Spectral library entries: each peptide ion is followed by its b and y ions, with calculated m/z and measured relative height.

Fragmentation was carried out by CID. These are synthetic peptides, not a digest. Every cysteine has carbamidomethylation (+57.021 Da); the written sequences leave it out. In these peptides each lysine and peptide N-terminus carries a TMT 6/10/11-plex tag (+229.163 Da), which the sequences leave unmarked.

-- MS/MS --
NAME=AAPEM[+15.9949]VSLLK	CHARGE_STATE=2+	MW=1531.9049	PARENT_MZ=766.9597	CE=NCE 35
| Mass | Relative | Annotation |
| :-: | :-: | :-: |
| 301.207 | 539 | b1 |
| 372.244 | 999 | b2 |
| 376.276 | 490 | y1 |
| 469.297 | 10 | b3 |
| 489.360 | 420 | y2 |
| 581.341 | 100 | y8^2+ |
| 598.340 | 320 | b4 |
| 602.444 | 140 | y3 |
| 616.860 | 240 | y9^2+ |
| 689.476 | 460 | y4 |
| 745.375 | 170 | b5 |
| 788.544 | 170 | y5 |
| 844.444 | 180 | b6 |
| 931.476 | 80 | b7 |
| 935.580 | 190 | y6 |
| 1044.560 | 150 | b8 |
| 1064.622 | 30 | y7 |
| 1157.644 | 270 | b9 |
| 1161.675 | 999 | y8 |
| 1232.712 | 280 | y9 |

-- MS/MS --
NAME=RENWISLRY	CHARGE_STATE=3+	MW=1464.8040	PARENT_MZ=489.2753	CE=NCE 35
| Mass | Relative | Annotation |
| :-: | :-: | :-: |
| 182.081 | 111 | y1 |
| 258.161 | 111 | b2^2+ |
| 315.182 | 222 | b3^2+ |
| 408.222 | 222 | b4^2+ |
| 451.266 | 222 | y3 |
| 464.764 | 222 | b5^2+ |
| 508.280 | 444 | b6^2+ |
| 538.298 | 999 | y4 |
| 564.822 | 444 | b7^2+ |
| 651.382 | 444 | y5 |

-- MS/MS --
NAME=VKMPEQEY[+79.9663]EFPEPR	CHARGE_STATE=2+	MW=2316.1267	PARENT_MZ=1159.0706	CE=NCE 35
| Mass | Relative | Annotation |
| :-: | :-: | :-: |
| 329.239 | 20 | b1 |
| 401.214 | 10 | y3 |
| 498.267 | 180 | y4 |
| 645.336 | 559 | y5 |
| 650.870 | 10 | b7^2+ |
| 686.497 | 889 | b2 |
| 772.385 | 40 | b8^2+ |
| 774.378 | 60 | y6 |
| 816.326 | 110 | y12^2+ |
| 817.537 | 979 | b3 |
| 836.907 | 100 | b9^2+ |
| 910.441 | 90 | b10^2+ |
| 914.590 | 30 | b4 |
| 958.967 | 40 | b11^2+ |
| 994.955 | 350 | y13^2+ |
| 1017.408 | 310 | y7 |
| 1023.488 | 110 | b12^2+ |
| 1043.632 | 509 | b5 |
| 1072.015 | 80 | b13^2+ |
| 1146.450 | 10 | y8 |
| 1171.691 | 120 | b6 |
| 1300.734 | 320 | b7 |
| 1403.552 | 140 | y10 |
| 1500.604 | 999 | y11 |
| 1543.763 | 40 | b8 |
| 1631.645 | 290 | y12 |
| 1672.806 | 290 | b9 |
| 1819.874 | 210 | b10 |
| 1916.927 | 10 | b11 |
| 1988.903 | 60 | y13 |

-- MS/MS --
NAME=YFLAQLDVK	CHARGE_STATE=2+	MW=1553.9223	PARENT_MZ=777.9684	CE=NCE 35
| Mass | Relative | Annotation |
| :-: | :-: | :-: |
| 376.276 | 240 | y1 |
| 393.234 | 250 | b1 |
| 475.344 | 999 | y2 |
| 540.302 | 340 | b2 |
| 590.371 | 240 | y3 |
| 653.386 | 420 | b3 |
| 703.455 | 230 | y4 |
| 724.423 | 330 | b4 |
| 831.514 | 220 | y5 |
| 852.482 | 350 | b5 |
| 902.551 | 440 | y6 |
| 965.566 | 180 | b6 |
| 1015.635 | 250 | y7 |
| 1080.593 | 919 | b7 |
| 1162.703 | 300 | y8 |
| 1179.661 | 140 | b8 |

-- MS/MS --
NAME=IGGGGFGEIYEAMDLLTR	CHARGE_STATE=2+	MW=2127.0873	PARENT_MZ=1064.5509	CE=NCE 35
| Mass | Relative | Annotation |
| :-: | :-: | :-: |
| 343.254 | 166 | b1 |
| 389.251 | 42 | y3 |
| 400.276 | 83 | b2 |
| 457.297 | 111 | b3 |
| 502.335 | 999 | y4 |
| 514.319 | 125 | b4 |
| 556.276 | 28 | y9^2+ |
| 571.340 | 153 | b5 |
| 612.818 | 14 | y10^2+ |
| 617.362 | 97 | y5 |
| 705.850 | 28 | y12^2+ |
| 718.409 | 222 | b6 |
| 748.402 | 125 | y6 |
| 775.430 | 139 | b7 |
| 779.385 | 55 | y13^2+ |
| 807.895 | 42 | y14^2+ |
| 819.439 | 500 | y7 |
| 836.406 | 42 | y15^2+ |
| 864.917 | 69 | y16^2+ |
| 893.427 | 69 | y17^2+ |
| 904.473 | 624 | b8 |
| 948.482 | 125 | y8 |
| 1017.557 | 513 | b9 |
| 1111.545 | 208 | y9 |
| 1180.620 | 153 | b10 |
| 1224.629 | 222 | y10 |
| 1309.663 | 319 | b11 |
| 1353.672 | 42 | y11 |
| 1380.700 | 111 | b12 |
| 1410.693 | 139 | y12 |
| 1511.740 | 55 | b13 |
| 1557.762 | 42 | y13 |
| 1614.783 | 42 | y14 |
| 1626.767 | 333 | b14 |
| 1671.805 | 55 | y15 |
| 1728.826 | 28 | y16 |
| 1739.851 | 28 | b15 |
| 1953.983 | 42 | b17 |

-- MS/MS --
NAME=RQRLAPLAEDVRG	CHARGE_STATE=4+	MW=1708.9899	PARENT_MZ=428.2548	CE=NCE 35
| Mass | Relative | Annotation |
| :-: | :-: | :-: |
| 257.669 | 34 | b2^2+ |
| 323.661 | 17 | y6^2+ |
| 331.209 | 17 | y3 |
| 335.719 | 17 | b3^2+ |
| 380.203 | 999 | y7^2+ |
| 422.261 | 17 | b9^3+ |
| 446.236 | 406 | y4 |
| 460.603 | 999 | b10^3+ |
| 476.306 | 85 | b6^2+ |
| 532.848 | 626 | b7^2+ |
| 545.660 | 34 | b12^3+ |
| 568.367 | 491 | b8^2+ |
| 575.278 | 491 | y5 |
| 632.888 | 68 | b9^2+ |
| 646.315 | 322 | y6 |
| 690.401 | 34 | b10^2+ |

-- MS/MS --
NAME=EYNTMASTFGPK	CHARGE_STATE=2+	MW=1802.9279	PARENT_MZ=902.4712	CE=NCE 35
| Mass | Relative | Annotation |
| :-: | :-: | :-: |
| 359.213 | 380 | b1 |
| 376.276 | 270 | y1 |
| 473.328 | 739 | y2 |
| 522.276 | 350 | b2 |
| 530.350 | 999 | y3 |
| 636.319 | 380 | b3 |
| 677.418 | 689 | y4 |
| 737.367 | 589 | b4 |
| 778.466 | 470 | y5 |
| 865.498 | 969 | y6 |
| 868.407 | 789 | b5 |
| 936.535 | 839 | y7 |
| 939.444 | 859 | b6 |
| 1026.476 | 440 | b7 |
| 1067.576 | 609 | y8 |
| 1127.524 | 300 | b8 |
| 1168.623 | 330 | y9 |
| 1274.592 | 420 | b9 |
| 1282.666 | 509 | y10 |
| 1331.614 | 579 | b10 |
| 1428.667 | 80 | b11 |
| 1445.730 | 460 | y11 |

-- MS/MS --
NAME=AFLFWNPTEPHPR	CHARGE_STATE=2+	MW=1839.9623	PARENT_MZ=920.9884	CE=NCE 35
| Mass | Relative | Annotation |
| :-: | :-: | :-: |
| 272.172 | 64 | y2 |
| 301.207 | 154 | b1 |
| 409.231 | 26 | y3 |
| 448.276 | 371 | b2 |
| 506.283 | 999 | y4 |
| 561.360 | 551 | b3 |
| 635.326 | 77 | y5 |
| 697.354 | 26 | y11^2+ |
| 708.428 | 653 | b4 |
| 736.374 | 51 | y6 |
| 770.888 | 51 | y12^2+ |
| 785.406 | 141 | b11^2+ |
| 833.426 | 730 | y7 |
| 894.508 | 909 | b5 |
| 947.469 | 410 | y8 |
| 1008.550 | 640 | b6 |
| 1105.603 | 26 | b7 |
| 1133.549 | 525 | y9 |
| 1206.651 | 77 | b8 |
| 1280.617 | 487 | y10 |
| 1335.693 | 692 | b9 |
| 1393.701 | 205 | y11 |
| 1432.746 | 13 | b10 |
| 1540.770 | 179 | y12 |
| 1569.805 | 90 | b11 |
| 1666.858 | 26 | b12 |

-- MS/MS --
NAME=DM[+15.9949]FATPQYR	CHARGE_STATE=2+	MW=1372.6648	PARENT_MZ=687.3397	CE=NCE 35
| Mass | Relative | Annotation |
| :-: | :-: | :-: |
| 338.182 | 99 | y2 |
| 345.197 | 654 | b1 |
| 492.233 | 99 | b2 |
| 563.294 | 715 | y4 |
| 639.301 | 185 | b3 |
| 664.341 | 469 | y5 |
| 710.338 | 234 | b4 |
| 735.378 | 321 | y6 |
| 811.386 | 999 | b5 |
| 882.447 | 358 | y7 |
| 908.439 | 25 | b6 |
| 1029.482 | 579 | y8 |
| 1036.497 | 395 | b7 |
| 1199.560 | 321 | b8 |

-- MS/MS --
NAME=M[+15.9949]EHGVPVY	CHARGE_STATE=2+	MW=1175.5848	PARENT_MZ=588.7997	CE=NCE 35
| Mass | Relative | Annotation |
| :-: | :-: | :-: |
| 281.150 | 20 | y2 |
| 350.668 | 50 | b4^2+ |
| 378.202 | 480 | y3 |
| 400.701 | 190 | y7^2+ |
| 448.729 | 80 | b6^2+ |
| 477.271 | 10 | y4 |
| 498.263 | 420 | b7^2+ |
| 506.248 | 10 | b2 |
| 643.307 | 50 | b3 |
| 700.329 | 30 | b4 |
| 799.397 | 999 | b5 |
| 800.394 | 260 | y7 |